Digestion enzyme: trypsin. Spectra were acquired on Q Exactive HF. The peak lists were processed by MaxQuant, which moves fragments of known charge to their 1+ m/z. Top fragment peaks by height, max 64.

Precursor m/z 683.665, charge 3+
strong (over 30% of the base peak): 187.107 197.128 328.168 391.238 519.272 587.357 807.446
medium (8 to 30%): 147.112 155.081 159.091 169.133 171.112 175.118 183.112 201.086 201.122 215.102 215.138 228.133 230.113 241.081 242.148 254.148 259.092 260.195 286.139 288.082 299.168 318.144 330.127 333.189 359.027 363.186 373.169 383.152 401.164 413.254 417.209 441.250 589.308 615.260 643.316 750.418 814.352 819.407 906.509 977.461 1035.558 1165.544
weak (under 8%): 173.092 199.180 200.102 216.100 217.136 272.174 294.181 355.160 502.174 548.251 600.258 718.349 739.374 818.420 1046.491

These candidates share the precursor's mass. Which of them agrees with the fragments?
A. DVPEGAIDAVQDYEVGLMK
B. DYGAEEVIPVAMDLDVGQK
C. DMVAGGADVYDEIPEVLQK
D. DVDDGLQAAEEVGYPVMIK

D.

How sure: 99%
Peak annotations: 187.11 is a2; 587.36 is y5; 807.45 is y7; 328.17 is internal-PVM; 197.13 is internal-PV; 391.24 is y3; 147.11 is y1; 215.10 is b2; 906.51 is y8; 169.13 is internal-PV-CO; 288.08 is internal-DDG; 259.09 is internal-EE; 260.20 is y2; 330.13 is b3; 1035.56 is y9; 201.09 is internal-AE; 241.08 is internal-EE-H2O; 750.42 is y6; 401.16 is internal-DDGL; 318.14 is internal-GYP; 286.14 is internal-DGL; 299.17 is internal-GLQ; 615.26 is b6; 417.21 is internal-VGYP; 171.11 is internal-GL; 441.25 is internal-PVMI; 814.35 is b8; 242.15 is internal-LQ; 502.17 is b5; 173.09 is internal-AE-CO; 200.10 is internal-QA; 294.18 is y5 2+